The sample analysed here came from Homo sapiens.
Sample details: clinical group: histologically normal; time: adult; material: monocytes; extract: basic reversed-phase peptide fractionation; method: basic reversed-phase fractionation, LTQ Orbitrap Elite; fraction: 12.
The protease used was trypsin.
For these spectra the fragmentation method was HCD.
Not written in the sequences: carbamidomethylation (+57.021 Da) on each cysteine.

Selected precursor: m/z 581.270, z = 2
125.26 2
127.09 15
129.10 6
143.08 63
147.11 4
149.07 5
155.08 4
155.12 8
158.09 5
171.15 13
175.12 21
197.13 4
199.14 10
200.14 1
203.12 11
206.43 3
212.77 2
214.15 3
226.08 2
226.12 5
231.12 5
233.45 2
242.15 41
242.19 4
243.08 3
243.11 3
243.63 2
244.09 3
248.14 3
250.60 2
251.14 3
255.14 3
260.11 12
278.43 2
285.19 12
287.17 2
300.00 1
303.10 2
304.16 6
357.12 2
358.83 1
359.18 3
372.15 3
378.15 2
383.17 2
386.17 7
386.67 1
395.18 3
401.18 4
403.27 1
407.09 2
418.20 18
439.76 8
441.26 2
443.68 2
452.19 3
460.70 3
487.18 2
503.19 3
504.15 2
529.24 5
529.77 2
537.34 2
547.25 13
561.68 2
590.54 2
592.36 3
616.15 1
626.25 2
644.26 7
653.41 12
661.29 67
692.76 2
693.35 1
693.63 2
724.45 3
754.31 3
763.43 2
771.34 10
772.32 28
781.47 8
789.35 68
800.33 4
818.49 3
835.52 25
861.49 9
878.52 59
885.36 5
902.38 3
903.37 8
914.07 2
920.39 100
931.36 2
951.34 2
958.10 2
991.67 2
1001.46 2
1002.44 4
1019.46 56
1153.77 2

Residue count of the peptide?
The peptide is 9 residues long.

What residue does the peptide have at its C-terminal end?
Arginine, R.

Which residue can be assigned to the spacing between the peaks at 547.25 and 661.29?
It works out to 114.04, which fits asparagine (N) (residue mass 114.04).

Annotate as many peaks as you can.
y1 +R = 175.12, y2 +E = 304.16, y3 +N = 418.20, y4 +E = 547.25, y5 +N = 661.29, y6 +Q = 789.35, y6^2 = 395.18, y7 +M = 920.39, y7^2 = 460.70, y8 +V = 1019.46, b1 +[+43.0058]-V = 143.08, b2 +V = 242.15, y1-NH3 = 158.09, y3-NH3 = 401.18, y4-H2O = 529.24, y5-NH3 = 644.26, y6-H2O = 771.34, y6-NH3 = 772.32, y6-H2O^2 = 386.17, y6-NH3^2 = 386.67, y7-H2O = 902.38, y7-NH3 = 903.37, y7-NH3^2 = 452.19, y8-NH3 = 1002.44, a2 = 214.15, int. VM-CO = 203.12, int. NE-H2O = 226.08, int. VM = 231.12, int. QN = 243.11, int. NE = 244.09, int. MQ = 260.11, int. VMQ = 359.18, int. QNE = 372.15, int. NENE = 487.18, int. MQNE = 503.19

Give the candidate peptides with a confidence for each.
[+43.0058]-VVMQNENER
Estimated confidence: 99%

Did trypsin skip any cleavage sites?
No site was missed.

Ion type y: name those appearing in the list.
y1, y2, y3, y4, y5, y6, y7 and y8.